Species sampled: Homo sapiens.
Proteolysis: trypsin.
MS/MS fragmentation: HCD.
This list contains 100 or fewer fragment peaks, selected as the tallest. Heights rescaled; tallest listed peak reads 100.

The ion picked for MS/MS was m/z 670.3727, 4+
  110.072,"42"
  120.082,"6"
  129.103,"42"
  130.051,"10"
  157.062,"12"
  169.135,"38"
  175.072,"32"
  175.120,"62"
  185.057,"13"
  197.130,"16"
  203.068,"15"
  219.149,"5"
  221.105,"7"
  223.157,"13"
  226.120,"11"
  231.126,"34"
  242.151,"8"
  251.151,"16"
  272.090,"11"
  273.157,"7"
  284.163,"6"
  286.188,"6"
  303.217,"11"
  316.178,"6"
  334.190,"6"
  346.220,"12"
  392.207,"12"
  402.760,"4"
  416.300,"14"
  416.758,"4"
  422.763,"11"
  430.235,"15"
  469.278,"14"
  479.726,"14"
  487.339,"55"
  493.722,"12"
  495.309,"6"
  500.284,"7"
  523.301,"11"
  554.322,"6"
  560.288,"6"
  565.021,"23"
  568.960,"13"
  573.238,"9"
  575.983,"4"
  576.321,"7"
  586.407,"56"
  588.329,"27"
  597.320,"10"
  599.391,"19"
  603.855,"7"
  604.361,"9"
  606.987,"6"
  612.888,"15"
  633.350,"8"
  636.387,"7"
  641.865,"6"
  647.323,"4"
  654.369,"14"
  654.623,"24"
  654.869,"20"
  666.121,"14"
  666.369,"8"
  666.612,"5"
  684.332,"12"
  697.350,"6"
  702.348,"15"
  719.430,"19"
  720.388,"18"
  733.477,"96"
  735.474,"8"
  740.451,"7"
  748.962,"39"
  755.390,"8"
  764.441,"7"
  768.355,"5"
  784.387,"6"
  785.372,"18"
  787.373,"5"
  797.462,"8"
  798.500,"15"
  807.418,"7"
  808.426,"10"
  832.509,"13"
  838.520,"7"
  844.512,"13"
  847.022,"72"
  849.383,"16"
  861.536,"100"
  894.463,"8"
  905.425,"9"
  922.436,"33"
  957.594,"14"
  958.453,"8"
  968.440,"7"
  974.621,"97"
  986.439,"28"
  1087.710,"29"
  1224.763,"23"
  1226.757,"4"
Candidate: DSSGNKIM[+15.9949]HPVSGKHILQFVAIKR
Chance of being right: 99%
Runners-up: nothing close
Modified residues: oxidation on M8; Calculated mass: 2677.4486 Da; Matched intensity: 65%; Cleavages seen: 16 of 23
Ion assignments: 861.536: y(7) | 974.621: y(8) | 733.477: y(6) | 847.022: y(15) 2+ | 175.120: y(1) | 586.407: y(5) | 487.339: y(4) | 110.072: imm. H | 748.962: y(13) 2+ | 169.135: internal PV-CO | 175.072: a(2) | 1087.710: y(9) | 986.439: b(9) | 565.021: y(15) 3+ | 1224.763: y(10) | 849.383: b(8) | 197.130: internal PV | 251.151: internal HI | 612.888: y(10) 2+ | 798.500: y(14) 2+ | 203.068: b(2) | 702.348: b(7) | 469.278: internal PVSGK | 416.300: y(3) | 957.594: y(8)-NH3 | 666.121: prec-NH3 4+ | 223.157: internal HI-CO | 568.960: b(16) 3+ | 185.057: b(2)-H2O | 844.512: y(7)-NH3 | 684.332: b(7)-H2O | 493.722: b(9) 2+ | 303.217: y(2) | 422.763: y(7)-NH3 2+ | 272.090: b(3)-H2O | 666.369: prec-NH3 4+ isotope | 958.453: a(9) | 242.151: internal LQ | 968.440: b(9)-H2O | 273.157: internal SGK | 740.451: y(13)-NH3 2+ | 120.082: imm. F | 334.190: internal HPV | 284.163: internal PVS | 286.188: y(2)-NH3